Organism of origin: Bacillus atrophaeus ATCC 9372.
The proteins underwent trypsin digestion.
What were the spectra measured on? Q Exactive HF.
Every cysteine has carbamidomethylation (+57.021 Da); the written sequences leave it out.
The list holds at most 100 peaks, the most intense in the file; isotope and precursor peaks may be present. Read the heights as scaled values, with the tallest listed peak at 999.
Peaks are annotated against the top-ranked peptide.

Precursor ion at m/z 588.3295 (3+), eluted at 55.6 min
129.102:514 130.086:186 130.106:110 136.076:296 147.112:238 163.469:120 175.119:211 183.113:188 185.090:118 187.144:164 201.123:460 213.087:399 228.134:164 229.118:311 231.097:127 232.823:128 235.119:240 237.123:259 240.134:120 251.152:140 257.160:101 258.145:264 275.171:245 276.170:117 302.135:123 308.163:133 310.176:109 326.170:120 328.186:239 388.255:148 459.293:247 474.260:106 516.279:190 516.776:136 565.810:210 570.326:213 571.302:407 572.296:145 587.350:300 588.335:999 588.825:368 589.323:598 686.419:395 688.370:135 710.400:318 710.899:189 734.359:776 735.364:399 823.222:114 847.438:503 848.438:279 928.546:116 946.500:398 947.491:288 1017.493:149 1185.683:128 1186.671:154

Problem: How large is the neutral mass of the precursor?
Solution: It comes to 1761.967 Da, via (m/z − 1.00728) × 3.

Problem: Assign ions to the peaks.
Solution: 129.10 y1-H2O, 130.09 y1-NH3, 130.11 y1-H2O isotope, 147.11 y1, 213.09 b2-H2O, 231.10 b2, 257.16 y2-H2O, 258.15 y2-NH3, 275.17 y2, 326.17 b3-H2O, 388.26 y3, 459.29 y4, 570.33 y5-NH3, 686.42 y6, 688.37 b12^2+, 710.40 y12^2+, 710.90 y12^2+ isotope, 928.55 y8, 1185.68 y10

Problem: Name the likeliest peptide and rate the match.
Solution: ETLPHKEEIVQAIQK (99%)

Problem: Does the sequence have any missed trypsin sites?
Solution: 1 missed, following K6.